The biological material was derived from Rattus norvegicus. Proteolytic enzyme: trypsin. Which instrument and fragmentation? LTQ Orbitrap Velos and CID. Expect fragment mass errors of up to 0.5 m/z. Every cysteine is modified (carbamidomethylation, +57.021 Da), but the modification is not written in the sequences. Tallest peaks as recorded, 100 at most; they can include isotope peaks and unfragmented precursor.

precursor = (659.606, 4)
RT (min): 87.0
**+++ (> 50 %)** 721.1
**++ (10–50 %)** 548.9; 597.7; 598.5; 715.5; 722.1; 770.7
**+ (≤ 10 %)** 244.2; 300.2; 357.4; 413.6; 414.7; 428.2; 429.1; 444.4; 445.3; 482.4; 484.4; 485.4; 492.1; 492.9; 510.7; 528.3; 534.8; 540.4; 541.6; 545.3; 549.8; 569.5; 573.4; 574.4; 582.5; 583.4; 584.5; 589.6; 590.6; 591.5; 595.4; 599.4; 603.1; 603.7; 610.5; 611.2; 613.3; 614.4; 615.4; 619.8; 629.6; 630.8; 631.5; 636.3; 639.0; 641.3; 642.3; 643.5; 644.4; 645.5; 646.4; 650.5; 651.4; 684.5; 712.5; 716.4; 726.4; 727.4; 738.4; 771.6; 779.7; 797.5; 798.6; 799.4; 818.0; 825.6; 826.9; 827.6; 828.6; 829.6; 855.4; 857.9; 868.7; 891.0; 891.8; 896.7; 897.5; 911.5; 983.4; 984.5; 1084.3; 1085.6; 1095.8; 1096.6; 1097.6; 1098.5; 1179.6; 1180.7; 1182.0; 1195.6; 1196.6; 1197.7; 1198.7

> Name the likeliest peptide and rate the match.
1) NANPSELEQIVPSPAFILAAESLPK [firm, 99%]

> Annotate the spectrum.
244.2 y2, 357.4 y3, 484.4 b5, 548.9 b10(2+), 573.4 y5, 598.5 b11(2+), 613.3 b6, 614.4 b6 M+1, 644.4 y6, 715.5 y7, 716.4 y7 M+1, 721.1 y14(2+), 726.4 b7, 727.4 b7 M+1, 770.7 y15(2+), 855.4 b8, 983.4 b9, 984.5 b9 M+1, 1096.6 b10, 1097.6 b10 M+1, 1195.6 b11, 1196.6 b11 M+1

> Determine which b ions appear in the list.
b5, b6, b7, b8, b9, b10 and b11.

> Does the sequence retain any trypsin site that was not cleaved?
It has none.

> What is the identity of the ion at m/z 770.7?
Assignment for m/z 770.7: y15(2+), i.e. the last 15 residues (VPSPAFILAAESLPK), charge 2+.

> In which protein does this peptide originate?
Collagen alpha-3(VI) chain (Col6a3, A0A8I6AHL9), residues 977 to 1001; the same sequence is also encoded elsewhere (other genes: 1).